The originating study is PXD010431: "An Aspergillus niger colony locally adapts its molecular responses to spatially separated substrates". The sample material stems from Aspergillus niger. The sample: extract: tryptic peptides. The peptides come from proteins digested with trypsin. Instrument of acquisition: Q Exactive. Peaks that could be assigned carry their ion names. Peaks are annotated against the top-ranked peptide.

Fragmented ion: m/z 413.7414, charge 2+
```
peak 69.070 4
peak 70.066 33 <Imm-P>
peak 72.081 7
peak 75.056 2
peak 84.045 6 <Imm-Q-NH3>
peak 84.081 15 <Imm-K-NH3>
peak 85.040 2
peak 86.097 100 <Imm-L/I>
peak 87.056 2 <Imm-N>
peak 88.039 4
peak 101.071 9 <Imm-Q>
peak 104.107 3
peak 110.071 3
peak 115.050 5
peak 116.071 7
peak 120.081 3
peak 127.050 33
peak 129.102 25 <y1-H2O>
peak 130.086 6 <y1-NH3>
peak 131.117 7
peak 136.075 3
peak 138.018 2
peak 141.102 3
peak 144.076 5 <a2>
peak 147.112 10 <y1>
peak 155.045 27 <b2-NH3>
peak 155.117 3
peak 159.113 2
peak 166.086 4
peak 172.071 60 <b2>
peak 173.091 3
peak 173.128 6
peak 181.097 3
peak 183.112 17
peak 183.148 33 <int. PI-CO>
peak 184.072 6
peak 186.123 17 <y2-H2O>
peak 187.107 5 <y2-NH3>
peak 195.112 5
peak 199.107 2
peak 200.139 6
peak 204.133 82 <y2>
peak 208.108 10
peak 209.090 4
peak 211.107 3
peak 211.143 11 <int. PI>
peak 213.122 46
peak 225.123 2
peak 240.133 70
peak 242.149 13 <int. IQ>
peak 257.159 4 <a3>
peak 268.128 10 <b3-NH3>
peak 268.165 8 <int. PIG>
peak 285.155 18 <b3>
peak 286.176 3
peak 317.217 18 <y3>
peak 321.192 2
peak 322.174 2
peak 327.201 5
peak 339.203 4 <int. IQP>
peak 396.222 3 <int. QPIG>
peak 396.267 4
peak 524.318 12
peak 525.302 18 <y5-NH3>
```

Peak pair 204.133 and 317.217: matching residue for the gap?
The gap amounts to 113.084; the matching residue is leucine or isoleucine (L/I) at residue mass 113.084.

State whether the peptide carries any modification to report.
None to report.

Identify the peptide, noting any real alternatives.
1) GNIQPIGK [95%]

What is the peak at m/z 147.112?
The ion observed at m/z 147.112 is y1. It represents the last residue (K), charge 1+.